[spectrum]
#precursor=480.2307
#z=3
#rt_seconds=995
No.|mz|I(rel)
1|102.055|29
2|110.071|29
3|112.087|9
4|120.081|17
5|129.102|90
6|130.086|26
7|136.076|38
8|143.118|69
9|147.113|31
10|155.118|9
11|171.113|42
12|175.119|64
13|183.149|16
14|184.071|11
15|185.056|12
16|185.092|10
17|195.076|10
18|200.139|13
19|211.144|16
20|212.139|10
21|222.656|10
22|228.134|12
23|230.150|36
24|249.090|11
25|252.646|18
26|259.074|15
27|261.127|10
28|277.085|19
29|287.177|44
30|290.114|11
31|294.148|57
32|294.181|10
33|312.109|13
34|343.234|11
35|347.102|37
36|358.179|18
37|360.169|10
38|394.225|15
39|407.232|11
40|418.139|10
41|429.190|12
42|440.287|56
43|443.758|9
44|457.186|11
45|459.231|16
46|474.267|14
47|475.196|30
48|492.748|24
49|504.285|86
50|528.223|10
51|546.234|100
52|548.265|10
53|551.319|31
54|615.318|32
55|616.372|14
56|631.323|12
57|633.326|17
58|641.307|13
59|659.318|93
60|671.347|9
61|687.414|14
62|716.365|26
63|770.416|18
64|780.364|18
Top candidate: NPNEPEFHQ[+0.9840]AVR, 0.35
Ion assignments: 175.119 y_1, 474.267 y_4, 492.748 y_8++, 548.265 y_9-H2O++, 195.076 b_2-NH3, 102.055 immonium E, 110.071 immonium H, 112.087 immonium R-NH3, 120.081 immonium F

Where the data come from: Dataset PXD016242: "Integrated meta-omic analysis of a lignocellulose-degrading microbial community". Recorded for this sample: organism: SEM1b microbial consortium (Ruminiclostridium thermocellum, Coprothermobacter proteolyticus, Methanothermobacter thermautotrophicus and others); material: cells from culture; medium: spruce cellulose medium; time: 23 h. Protease: trypsin. Instrument: Q Exactive, HCD.